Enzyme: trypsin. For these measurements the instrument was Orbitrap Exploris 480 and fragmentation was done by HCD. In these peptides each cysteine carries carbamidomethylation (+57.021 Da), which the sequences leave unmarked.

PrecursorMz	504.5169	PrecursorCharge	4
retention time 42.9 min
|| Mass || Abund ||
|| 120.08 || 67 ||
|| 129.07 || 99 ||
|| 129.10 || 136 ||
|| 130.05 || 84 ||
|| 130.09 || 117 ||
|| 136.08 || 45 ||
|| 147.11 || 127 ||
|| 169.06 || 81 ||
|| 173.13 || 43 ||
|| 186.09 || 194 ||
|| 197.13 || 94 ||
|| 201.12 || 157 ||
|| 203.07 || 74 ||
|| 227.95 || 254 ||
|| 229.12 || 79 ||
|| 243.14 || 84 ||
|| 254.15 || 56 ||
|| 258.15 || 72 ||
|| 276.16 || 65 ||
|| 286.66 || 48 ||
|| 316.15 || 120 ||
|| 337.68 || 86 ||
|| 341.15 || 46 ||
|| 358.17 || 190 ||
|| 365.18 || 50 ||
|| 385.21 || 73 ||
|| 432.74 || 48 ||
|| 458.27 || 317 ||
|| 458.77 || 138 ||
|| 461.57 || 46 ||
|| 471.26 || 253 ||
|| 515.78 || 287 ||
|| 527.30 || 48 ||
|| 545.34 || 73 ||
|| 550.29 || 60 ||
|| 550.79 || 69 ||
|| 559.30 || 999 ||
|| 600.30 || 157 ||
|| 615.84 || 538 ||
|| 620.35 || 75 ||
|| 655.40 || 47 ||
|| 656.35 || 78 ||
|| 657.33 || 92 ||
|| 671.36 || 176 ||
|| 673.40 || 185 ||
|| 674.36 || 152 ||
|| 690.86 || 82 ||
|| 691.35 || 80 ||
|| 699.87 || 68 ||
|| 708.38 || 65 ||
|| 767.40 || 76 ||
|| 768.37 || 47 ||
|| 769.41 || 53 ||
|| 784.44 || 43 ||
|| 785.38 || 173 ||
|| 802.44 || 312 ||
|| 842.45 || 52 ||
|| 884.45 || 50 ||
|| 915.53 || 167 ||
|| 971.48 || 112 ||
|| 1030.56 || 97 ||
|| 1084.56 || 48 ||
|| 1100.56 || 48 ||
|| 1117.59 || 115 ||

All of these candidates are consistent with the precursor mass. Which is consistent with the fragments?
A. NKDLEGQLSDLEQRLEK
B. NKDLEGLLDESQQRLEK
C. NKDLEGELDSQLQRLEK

Pick A, NKDLEGQLSDLEQRLEK.

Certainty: 0.99
Labelled peaks: 147.11: y1, 276.16: y2, 545.34: y4, 673.40: y5, 802.44: y6, 915.53: y7, 458.27: y7^2, 1030.56: y8, 515.78: y8^2, 1117.59: y9, 559.30: y9^2, 615.84: y10^2, 708.38: y12^2, 243.14: b2, 358.17: b3, 471.26: b4, 600.30: b5, 657.33: b6, 785.38: b7, 129.10: y1-H2O, 130.09: y1-NH3, 258.15: y2-H2O, 784.44: y6-H2O, 1100.56: y9-NH3, 550.29: y9-H2O^2, 671.36: y11-NH3^2, 699.87: y12-NH3^2, 341.15: b3-NH3, 173.13: internal LS-CO, 186.09: internal GQ, 201.12: internal LS, 203.07: internal SD, 229.12: internal DL, 316.15: internal LSD, 527.30: internal LEQR, 550.79: y9-H2O^2 13C